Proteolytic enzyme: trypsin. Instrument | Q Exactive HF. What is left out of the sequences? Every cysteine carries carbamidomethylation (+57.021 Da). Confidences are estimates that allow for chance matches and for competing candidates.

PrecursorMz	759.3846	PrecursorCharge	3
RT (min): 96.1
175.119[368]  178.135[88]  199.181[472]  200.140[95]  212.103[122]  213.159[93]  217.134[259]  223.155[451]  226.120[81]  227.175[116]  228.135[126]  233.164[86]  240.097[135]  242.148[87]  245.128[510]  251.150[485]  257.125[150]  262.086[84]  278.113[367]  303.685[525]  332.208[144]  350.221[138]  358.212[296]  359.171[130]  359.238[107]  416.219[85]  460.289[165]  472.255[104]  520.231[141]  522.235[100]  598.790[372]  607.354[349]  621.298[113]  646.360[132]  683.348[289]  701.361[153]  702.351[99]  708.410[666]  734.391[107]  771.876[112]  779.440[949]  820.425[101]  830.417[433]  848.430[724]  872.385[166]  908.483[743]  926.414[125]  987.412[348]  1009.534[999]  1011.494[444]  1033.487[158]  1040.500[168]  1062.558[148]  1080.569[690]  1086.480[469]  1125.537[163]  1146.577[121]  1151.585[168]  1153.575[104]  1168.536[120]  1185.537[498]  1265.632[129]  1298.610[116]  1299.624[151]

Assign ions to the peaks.
175.119 → y1
359.238 → y3
460.289 → y4
607.354 → y5
708.410 → y6
779.440 → y7
908.483 → y8
1009.534 → y9
1080.569 → y10
251.150 → b2
350.221 → b3
701.361 → b6
848.430 → b7
1011.494 → b8
1125.537 → b9
598.790 → b10^2+
1062.558 → y10-H2O
332.208 → b3-H2O
683.348 → b6-H2O
830.417 → b7-H2O
223.155 → a2
213.159 → int IV
257.125 → int NAA
278.113 → int YN

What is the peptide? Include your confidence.
HIVYTSFYNAATEATFTLAR (near certain)

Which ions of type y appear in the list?
y1, y3, y4, y5, y6, y7, y8, y9 and y10.